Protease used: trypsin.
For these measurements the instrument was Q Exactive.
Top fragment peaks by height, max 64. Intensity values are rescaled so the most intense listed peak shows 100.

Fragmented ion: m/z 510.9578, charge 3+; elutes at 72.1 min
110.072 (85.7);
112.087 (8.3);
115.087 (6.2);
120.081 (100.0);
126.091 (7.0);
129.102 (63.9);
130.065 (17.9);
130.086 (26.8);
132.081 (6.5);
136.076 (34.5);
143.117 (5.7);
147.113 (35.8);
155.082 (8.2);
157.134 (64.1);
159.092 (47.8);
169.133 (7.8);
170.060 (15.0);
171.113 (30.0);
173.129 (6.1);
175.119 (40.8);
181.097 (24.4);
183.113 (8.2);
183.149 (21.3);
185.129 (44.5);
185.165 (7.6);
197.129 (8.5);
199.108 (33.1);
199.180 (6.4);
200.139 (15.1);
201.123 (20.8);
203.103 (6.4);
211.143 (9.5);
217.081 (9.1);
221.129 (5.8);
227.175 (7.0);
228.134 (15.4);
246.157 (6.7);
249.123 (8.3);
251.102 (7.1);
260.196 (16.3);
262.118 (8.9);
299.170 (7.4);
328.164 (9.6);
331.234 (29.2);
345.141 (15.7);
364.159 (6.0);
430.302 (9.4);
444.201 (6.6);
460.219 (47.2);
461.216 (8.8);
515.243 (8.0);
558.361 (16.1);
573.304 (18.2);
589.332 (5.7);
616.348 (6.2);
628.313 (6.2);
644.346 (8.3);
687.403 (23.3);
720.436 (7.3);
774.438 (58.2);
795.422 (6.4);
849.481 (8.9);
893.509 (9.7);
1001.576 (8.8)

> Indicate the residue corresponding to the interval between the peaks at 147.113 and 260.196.
With a residue mass of 113.084, leucine or isoleucine (L/I) matches the gap of 113.083.

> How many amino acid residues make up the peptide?
Length: 14 residues.

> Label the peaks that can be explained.
y1	147.11
y2	260.20
y3	331.23
y4	430.30
y5	558.36
y6	687.40
y7	774.44
y9	1001.58
b2	185.13
b6	644.35
y1-H2O	129.10
y1-NH3	130.09
a2	157.13
a6	616.35
internal-QVA	299.17
internal-SEQ	345.14
internal-PTFN	460.22
internal-PTFNI	573.30
imm. F	120.08

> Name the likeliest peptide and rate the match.
1. LAPTFNISEQVALK	99%

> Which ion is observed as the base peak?
The signal at m/z 120.081 is annotated imm. F: the immonium ion of phenylalanine.

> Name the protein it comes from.
TIGR04551 family protein (MXAN_5931, Q1CZV5), residues 220 to 233.

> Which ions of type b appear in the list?
b2 and b6.

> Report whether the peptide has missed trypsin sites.
There are none.